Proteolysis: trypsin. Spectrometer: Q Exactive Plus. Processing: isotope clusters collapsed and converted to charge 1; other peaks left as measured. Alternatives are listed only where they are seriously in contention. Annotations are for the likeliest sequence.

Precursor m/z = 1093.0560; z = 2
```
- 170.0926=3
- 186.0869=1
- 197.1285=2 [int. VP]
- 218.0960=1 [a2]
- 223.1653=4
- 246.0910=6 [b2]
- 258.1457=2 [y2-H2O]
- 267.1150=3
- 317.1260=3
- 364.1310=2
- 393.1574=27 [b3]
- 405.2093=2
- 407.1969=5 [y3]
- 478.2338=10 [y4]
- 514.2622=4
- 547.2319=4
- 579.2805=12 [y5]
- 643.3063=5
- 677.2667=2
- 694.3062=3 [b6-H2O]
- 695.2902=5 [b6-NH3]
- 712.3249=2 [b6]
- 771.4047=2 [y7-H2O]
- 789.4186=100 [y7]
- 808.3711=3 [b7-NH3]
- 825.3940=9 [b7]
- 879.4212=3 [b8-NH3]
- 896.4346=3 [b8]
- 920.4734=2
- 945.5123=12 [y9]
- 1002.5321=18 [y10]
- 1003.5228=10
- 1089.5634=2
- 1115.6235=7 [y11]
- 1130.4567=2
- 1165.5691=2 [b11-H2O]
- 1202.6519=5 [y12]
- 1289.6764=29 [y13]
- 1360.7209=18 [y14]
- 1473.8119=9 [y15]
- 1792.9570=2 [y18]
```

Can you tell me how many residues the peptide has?
Residues: 21.

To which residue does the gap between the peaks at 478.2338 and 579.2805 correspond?
The spacing of 101.0467 matches threonine (T), whose residue mass is 101.0477.

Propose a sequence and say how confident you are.
NMFFTALASSLGGVPLTAMEK, probability 0.99

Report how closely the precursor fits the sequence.
The theoretical m/z is 1093.0552, which gives an error of +0.7 ppm.

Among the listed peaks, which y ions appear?
y3, y4, y5, y7, y9, y10, y11, y12, y13, y14, y15 and y18.

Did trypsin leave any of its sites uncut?
No.

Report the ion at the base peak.
The ion y7 gives the peak at m/z 789.4186; it corresponds to the last 7 residues (PLTAMEK), charge 1+.